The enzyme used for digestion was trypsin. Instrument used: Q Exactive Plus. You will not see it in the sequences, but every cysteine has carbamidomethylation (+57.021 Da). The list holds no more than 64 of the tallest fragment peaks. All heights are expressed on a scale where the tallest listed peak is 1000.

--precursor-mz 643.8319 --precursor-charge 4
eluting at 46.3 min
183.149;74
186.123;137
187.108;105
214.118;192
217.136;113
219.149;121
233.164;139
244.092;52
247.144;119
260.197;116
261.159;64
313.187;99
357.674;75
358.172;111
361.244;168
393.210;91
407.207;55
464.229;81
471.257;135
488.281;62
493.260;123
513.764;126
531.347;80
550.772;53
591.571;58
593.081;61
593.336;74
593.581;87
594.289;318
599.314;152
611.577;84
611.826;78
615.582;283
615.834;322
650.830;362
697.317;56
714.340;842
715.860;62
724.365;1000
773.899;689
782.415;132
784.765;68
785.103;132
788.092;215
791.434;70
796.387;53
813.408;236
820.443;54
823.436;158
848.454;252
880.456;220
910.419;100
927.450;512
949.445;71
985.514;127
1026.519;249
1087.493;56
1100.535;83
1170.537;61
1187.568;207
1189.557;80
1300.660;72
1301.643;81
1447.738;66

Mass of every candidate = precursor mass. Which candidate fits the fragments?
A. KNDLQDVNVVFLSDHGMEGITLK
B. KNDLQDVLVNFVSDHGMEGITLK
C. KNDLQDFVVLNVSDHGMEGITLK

Pick A, KNDLQDVNVVFLSDHGMEGITLK. Totals of matched b and y ions: 28 for A, 19 for B and 16 for C.

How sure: confident
Ion assignments: VN-CO internal = 186.12 | VN internal = 214.12 | VF-CO internal = 219.15 | FL-CO internal = 233.16 | QD internal = 244.09 | VF internal = 247.14 | y2+ = 260.20 | FL internal = 261.16 | VNV internal = 313.19 | b6++ = 357.67 | b3+ = 358.17 | y3+ = 361.24 | b7++ = 407.21 | b8++ = 464.23 | b4+ = 471.26 | y9++ = 493.26 | b9++ = 513.76 | y5+ = 531.35 | y10++ = 550.77 | y11++ = 594.29 | b5+ = 599.31 | y12++ = 650.83 | b6-NH3+ = 697.32 | b6+ = 714.34 | y13++ = 724.37 | y14++ = 773.90 | y7+ = 791.43 | b7-NH3+ = 796.39 | b7+ = 813.41 | y15++ = 823.44 | y8+ = 848.45 | y16++ = 880.46 | b8-NH3+ = 910.42 | b8+ = 927.45 | y9+ = 985.51 | b9+ = 1026.52 | y10+ = 1100.54 | y11-NH3+ = 1170.54 | y11+ = 1187.57 | y12+ = 1300.66